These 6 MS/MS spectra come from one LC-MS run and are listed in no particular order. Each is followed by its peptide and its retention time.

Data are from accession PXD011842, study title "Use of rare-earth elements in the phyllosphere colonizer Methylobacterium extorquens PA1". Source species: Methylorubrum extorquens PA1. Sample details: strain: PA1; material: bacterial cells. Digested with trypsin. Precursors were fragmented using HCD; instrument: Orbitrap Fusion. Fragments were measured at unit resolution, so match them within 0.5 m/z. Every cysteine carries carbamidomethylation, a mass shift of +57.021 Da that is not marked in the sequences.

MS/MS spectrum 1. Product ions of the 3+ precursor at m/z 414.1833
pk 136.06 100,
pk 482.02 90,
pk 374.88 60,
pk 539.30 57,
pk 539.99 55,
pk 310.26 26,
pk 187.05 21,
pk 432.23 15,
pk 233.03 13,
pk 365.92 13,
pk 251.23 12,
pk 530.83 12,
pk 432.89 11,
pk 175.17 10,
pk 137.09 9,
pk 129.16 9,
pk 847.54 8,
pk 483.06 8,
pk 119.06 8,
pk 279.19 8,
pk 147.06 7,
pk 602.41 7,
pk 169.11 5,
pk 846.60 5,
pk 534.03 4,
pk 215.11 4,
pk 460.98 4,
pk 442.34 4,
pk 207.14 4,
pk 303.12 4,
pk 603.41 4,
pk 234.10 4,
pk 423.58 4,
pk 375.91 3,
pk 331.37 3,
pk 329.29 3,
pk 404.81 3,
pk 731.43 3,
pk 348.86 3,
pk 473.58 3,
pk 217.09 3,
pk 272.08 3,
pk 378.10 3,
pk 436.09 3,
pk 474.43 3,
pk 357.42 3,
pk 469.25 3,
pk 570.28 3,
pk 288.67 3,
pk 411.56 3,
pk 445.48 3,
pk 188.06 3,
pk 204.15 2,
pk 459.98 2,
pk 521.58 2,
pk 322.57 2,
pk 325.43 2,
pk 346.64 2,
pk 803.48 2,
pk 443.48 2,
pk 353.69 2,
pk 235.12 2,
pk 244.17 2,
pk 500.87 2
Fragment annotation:
y1: 175.17
y4++: 310.26
y5++: 374.88
y6++: 432.23
y7++: 482.02
y8++: 539.30
b2: 279.19
b3: 378.10
y5-H2O++: 365.92
a2: 251.23
imm Y: 136.06
Proposed peptide: YDVDECRQR (almost certain, 99%)
RT (min): 14.8

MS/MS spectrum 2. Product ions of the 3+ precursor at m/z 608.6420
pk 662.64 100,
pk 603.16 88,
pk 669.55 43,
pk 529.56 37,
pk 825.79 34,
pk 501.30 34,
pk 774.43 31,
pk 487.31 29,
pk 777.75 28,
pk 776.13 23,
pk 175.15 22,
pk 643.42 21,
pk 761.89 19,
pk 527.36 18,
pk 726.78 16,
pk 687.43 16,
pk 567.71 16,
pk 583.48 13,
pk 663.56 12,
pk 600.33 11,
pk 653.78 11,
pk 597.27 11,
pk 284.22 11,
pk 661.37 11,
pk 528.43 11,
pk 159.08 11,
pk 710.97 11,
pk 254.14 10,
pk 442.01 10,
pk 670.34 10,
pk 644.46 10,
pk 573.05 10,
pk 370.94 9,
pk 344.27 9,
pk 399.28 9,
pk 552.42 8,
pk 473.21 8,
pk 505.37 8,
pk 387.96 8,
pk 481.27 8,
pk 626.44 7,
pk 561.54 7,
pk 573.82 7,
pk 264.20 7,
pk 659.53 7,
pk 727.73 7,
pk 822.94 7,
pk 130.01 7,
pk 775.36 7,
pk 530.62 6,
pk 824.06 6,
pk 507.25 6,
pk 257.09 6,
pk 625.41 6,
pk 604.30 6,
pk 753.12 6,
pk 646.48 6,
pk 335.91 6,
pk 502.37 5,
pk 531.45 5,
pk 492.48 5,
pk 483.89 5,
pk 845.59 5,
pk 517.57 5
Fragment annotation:
y1: 175.15
y4: 487.31
y6: 659.53
y8: 845.59
y10++: 529.56
y13++: 662.64
y15++: 777.75
b11++: 583.48
b13++: 669.55
b15++: 776.13
b16++: 825.79
b2-NH3: 254.14
a3: 344.27
b4 or y9++: 501.30
y14++ or b14++: 726.78
Proposed peptide: NRTEPPAGRGEGDNVVR (almost certain, 99%)
RT (min): 14.2

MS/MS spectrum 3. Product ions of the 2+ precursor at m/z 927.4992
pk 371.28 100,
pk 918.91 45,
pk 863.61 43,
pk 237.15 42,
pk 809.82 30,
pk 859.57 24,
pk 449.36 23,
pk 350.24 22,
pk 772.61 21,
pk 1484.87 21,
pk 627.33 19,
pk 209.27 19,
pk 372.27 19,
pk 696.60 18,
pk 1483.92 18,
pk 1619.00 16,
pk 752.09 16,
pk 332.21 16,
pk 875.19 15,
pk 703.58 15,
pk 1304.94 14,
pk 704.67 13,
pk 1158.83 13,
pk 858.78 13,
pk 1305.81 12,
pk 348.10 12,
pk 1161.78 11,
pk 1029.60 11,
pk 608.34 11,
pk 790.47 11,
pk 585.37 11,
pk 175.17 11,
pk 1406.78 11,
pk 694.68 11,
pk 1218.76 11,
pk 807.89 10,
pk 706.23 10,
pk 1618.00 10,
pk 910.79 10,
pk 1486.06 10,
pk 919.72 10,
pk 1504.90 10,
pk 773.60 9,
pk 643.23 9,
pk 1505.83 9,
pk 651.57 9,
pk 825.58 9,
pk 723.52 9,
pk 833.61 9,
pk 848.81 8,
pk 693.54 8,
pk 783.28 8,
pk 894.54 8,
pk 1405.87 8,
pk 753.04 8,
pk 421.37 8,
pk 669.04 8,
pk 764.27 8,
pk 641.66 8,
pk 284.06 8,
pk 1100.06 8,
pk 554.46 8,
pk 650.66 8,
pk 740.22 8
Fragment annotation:
y1: 175.17
y3: 371.28
y6: 696.60
y7: 825.58
y12: 1304.94
y13: 1405.87
y13++: 703.58
y14: 1504.90
y15: 1618.00
y15++: 809.82
b2: 237.15
b3: 350.24
b4: 449.36
b10: 1029.60
b11: 1158.83
b14: 1483.92
b3-H2O: 332.21
a2: 209.27
a4: 421.37
b7 or y13-H2O++: 694.68
p-H2O++: 918.91
y3 iso1: 372.27
y12 iso1: 1305.81
b14 iso1: 1484.87
y14 iso1: 1505.83
Proposed peptide: HVLVTSGPTHEPIDPVR (almost certain, 99%)
RT (min): 38.1

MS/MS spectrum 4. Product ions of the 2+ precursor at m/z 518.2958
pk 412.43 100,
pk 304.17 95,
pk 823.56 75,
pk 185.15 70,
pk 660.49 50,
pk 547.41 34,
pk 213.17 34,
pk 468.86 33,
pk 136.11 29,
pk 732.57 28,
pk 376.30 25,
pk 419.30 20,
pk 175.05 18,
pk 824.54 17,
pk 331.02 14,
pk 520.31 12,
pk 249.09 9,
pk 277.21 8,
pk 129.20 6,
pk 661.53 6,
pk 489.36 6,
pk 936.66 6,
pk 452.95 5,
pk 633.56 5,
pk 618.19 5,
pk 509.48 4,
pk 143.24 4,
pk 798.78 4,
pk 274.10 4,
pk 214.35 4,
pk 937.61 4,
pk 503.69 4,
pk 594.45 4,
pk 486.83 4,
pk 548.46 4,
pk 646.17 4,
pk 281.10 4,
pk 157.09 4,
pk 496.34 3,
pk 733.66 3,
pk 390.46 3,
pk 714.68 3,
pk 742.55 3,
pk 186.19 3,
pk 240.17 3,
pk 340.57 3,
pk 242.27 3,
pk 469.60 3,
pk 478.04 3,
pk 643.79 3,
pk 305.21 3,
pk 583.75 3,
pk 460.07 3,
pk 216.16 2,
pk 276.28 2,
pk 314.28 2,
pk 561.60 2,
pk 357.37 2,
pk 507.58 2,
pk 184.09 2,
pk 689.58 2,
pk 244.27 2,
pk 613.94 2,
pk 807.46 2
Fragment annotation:
y1: 175.05
y2: 304.17
y3: 419.30
y4: 547.41
y5: 660.49
y5++: 331.02
y6: 823.56
y6++: 412.43
y7: 936.66
y7++: 468.86
b2: 213.17
b3: 376.30
b4: 489.36
b6: 732.57
a2: 185.15
imm Y: 136.11
y4 iso1: 548.46
y5 iso1: 661.53
b6 iso1: 733.66
y6 iso1: 824.54
y7 iso1: 937.61
Proposed peptide: VLYLKDER (almost certain, 99%)
RT (min): 26.8

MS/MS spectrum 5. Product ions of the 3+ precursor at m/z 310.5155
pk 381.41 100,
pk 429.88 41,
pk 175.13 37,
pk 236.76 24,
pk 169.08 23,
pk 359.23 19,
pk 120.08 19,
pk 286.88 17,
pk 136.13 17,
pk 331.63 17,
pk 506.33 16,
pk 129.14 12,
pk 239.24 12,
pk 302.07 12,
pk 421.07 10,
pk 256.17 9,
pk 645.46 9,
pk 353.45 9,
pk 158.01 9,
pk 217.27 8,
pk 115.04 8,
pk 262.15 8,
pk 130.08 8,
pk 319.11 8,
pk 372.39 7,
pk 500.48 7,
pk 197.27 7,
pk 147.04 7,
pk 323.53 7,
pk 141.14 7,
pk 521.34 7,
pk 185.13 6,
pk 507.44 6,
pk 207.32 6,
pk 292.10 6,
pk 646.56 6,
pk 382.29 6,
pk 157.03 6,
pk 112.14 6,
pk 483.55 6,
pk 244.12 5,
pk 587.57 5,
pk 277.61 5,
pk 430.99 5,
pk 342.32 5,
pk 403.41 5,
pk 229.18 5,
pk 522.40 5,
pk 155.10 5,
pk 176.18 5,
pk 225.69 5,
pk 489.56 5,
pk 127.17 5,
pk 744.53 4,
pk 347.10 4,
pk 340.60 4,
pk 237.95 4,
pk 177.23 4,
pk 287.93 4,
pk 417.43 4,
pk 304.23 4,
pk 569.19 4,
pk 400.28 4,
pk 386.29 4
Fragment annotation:
y1: 175.13
y2: 262.15
y3: 359.23
y4: 506.33
y5++: 331.63
y6++: 381.41
y7++: 429.88
b2: 169.08
y1-NH3: 158.01
y2-H2O: 244.12
a2: 141.14
imm F: 120.08
y4 iso1: 507.44
Proposed peptide: APVRFPSR (almost certain, 99%)
RT (min): 23.7

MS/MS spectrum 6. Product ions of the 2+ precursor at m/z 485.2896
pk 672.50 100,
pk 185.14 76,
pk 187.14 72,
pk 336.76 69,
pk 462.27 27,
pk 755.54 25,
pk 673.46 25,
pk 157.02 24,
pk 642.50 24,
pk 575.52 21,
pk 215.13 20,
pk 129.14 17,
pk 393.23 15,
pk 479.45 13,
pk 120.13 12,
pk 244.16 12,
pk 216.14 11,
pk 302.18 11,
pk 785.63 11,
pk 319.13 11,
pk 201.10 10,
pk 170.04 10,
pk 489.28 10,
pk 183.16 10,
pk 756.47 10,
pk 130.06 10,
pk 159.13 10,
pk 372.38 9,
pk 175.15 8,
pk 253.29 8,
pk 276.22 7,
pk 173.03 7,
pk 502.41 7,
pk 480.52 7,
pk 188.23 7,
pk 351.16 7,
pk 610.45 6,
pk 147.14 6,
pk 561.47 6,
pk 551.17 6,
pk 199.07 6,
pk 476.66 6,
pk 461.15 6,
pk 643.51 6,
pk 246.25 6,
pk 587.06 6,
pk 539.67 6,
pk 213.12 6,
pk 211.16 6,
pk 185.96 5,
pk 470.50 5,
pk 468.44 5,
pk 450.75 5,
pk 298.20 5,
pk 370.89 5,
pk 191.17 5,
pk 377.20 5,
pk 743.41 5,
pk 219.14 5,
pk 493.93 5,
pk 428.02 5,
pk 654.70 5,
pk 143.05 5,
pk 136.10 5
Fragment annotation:
y1: 175.15
y2: 276.22
y4: 462.27
y5: 575.52
y6: 672.50
y6++: 336.76
y7: 785.63
b2: 185.14
b3: 298.20
y6 iso1: 673.46
Proposed peptide: IALPLGETR (almost certain, 99%)
RT (min): 55.3